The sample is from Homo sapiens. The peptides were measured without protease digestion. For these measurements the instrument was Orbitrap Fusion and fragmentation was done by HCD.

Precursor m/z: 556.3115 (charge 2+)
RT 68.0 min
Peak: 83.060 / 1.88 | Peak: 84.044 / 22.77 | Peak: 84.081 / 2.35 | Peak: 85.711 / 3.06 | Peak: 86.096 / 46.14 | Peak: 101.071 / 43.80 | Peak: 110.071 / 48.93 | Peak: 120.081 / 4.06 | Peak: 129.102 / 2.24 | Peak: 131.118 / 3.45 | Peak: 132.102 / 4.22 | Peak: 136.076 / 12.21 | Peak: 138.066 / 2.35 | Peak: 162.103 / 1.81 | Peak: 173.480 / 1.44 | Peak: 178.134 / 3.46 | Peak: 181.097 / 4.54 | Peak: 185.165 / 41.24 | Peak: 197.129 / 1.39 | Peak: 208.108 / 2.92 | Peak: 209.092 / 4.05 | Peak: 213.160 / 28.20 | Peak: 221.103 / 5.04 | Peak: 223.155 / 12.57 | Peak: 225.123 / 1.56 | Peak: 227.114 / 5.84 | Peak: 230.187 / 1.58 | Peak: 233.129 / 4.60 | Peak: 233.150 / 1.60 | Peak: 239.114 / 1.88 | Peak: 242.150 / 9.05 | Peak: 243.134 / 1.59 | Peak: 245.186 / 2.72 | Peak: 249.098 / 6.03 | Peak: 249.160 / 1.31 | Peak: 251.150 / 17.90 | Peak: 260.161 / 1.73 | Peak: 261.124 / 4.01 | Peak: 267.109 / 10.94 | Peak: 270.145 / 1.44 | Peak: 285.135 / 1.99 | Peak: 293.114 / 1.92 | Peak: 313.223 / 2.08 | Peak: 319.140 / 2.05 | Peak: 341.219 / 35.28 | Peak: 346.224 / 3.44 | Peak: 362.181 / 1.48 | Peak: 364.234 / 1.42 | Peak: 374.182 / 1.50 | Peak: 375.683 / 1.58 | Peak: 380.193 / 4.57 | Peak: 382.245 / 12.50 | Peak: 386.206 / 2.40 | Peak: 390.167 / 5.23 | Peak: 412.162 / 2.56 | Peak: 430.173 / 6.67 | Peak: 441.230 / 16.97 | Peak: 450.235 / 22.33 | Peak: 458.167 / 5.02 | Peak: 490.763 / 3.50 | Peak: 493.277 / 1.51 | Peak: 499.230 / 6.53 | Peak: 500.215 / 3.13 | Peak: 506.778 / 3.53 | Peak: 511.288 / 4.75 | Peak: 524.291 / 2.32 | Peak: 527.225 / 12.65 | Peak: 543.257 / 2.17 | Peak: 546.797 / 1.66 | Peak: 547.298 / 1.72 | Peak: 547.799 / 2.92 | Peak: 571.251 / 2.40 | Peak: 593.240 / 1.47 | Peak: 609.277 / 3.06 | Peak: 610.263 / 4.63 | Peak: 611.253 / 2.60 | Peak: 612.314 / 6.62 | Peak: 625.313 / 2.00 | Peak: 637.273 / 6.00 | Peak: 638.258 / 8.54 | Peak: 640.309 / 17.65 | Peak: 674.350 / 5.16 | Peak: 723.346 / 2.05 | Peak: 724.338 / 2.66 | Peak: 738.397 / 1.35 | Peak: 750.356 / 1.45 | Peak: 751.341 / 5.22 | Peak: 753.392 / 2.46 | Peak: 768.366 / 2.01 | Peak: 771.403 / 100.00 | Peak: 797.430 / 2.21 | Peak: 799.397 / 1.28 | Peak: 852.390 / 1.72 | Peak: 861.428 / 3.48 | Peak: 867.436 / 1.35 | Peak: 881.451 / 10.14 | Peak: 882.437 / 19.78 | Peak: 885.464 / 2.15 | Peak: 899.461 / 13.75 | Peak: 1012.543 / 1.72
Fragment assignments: immonium E-H2O (84.04), immonium L/I (86.10), immonium Q (101.07), immonium H (110.07), y1 (132.10), immonium Y (136.08), a2 (185.17), b2 (213.16), internal-PY-CO (233.13), internal-EH-CO (239.11), internal-LQ (242.15), y2 (245.19), internal-EH-H2O (249.10), internal-PY (261.12), internal-EH (267.11), internal-YE (293.11), a3 (313.22), b3 (341.22), internal-EHL-H2O (362.18), internal-EHL (380.19), y3 (382.25), y6²⁺ (386.21), internal-PYE (390.17), internal-YEH-H2O (412.16), internal-YEH (430.17), y7-H2O²⁺ (441.23), y7²⁺ (450.24), b8²⁺ (490.76), y4-H2O (493.28), y8²⁺ (506.78), y4 (511.29), internal-PYEH (527.23), internal-YEHL (543.26), precursor-NH3²⁺ (547.80), internal-PYEHL (640.31), y5 (674.35), y6-H2O (753.39), y6 (771.40), b7 (867.44), y7-H2O (881.45), y7-NH3 (882.44), y7 (899.46), y8 (1012.54)
Possible identities: {"VLQPYEHLI": "99%"}
Monoisotopic mass: 1110.6073 Da; Bonds covered: 8 of 8; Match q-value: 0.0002; From protein: Ankyrin repeat and BTB/POZ domain-containing protein 2 (ABTB2, Q8N961); Protein positions: 280-288; Neutral mass: 1110.608 Da; Residues whose order the peaks leave open: none
Another precursor seems to contribute: HLLNM[Oxidation]IFHA, 2+, precursor 556.29. Ions: y2 (227.11), b2 (251.15), b3 (364.23), y3 (374.18), b5 (625.31), b6 (738.40), y7 (861.43), b7 (885.46)